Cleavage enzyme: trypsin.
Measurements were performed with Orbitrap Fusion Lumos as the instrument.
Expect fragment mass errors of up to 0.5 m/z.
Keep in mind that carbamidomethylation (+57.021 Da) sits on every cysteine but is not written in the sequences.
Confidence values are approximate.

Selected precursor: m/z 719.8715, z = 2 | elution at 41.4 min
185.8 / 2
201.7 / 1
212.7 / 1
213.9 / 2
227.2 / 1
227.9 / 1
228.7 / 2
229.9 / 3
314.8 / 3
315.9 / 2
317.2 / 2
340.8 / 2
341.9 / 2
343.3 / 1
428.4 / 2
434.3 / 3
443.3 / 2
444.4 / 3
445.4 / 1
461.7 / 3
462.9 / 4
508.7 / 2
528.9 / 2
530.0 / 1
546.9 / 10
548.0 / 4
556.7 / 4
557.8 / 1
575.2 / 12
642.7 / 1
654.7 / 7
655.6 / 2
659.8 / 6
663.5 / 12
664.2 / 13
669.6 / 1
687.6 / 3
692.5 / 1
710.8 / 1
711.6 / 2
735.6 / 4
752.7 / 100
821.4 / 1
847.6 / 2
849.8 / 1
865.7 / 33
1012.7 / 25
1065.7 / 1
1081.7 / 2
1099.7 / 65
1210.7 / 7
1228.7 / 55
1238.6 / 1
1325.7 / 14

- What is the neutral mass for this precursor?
  Multiplying (m/z − 1.00728) by 2 gives a neutral mass of 1437.728 Da.

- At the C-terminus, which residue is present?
  Arginine [R].

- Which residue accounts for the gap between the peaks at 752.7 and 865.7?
  Delta = 113.0; match: leucine or isoleucine (L/I) (residue mass 113.1).

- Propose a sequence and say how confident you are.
  LPESFLPFFGER
Probability: 99%
Not ruled out: none

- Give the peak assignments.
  [(752.7, "y6"), (1099.7, "y9"), (1228.7, "y10"), (865.7, "y7"), (1012.7, "y8"), (1325.7, "y11"), (663.5, "y11++"), (654.7, "y11-H2O++"), (1210.7, "y10-H2O"), (735.6, "y6-NH3"), (687.6, "b6"), (1081.7, "y9-H2O")]

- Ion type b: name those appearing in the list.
  b6.

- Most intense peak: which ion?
  The annotation at m/z 752.7 is y6, which stands for the last 6 residues (PFFGER), charge 1+.

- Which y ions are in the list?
  y6, y7, y8, y9, y10 and y11.